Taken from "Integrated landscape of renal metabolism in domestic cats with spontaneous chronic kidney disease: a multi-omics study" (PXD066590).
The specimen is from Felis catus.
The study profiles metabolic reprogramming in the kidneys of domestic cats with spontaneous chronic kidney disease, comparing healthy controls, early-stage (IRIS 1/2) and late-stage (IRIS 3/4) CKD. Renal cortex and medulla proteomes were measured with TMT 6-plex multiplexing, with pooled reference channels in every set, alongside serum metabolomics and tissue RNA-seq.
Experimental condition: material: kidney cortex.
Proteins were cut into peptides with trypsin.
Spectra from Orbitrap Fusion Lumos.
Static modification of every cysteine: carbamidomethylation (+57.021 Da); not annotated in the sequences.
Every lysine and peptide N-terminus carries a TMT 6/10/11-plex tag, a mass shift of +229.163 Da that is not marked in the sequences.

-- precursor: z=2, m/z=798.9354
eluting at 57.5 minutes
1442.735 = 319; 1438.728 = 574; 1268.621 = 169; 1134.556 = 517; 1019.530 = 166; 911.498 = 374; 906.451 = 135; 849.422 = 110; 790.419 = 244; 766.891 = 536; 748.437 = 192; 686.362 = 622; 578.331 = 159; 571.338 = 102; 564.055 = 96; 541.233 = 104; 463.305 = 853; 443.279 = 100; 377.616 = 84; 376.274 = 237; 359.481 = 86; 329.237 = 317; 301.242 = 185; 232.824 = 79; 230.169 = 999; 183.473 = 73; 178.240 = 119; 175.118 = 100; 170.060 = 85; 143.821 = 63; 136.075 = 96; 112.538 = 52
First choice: VNQDYGLDSK - very high, 99%
Mods: only the fixed ones; Theoretical neutral mass: 1595.8561 Da; Share of listed intensity explained: 70%; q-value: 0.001; Taxon: Felis catus; Neutral mass: 1595.856 Da; Specificity: one end was not made by the enzyme
Annotated peaks:
136.075,imm. Y
230.169,intact tag
301.242,a1
329.237,b1
376.274,y1
443.279,b2
463.305,y2
571.338,b3
578.331,y3
686.362,b4
748.437,y5
790.419,prec-NH3++
849.422,b5
906.451,b6
911.498,y6
1019.530,b7
1134.556,b8
1268.621,y9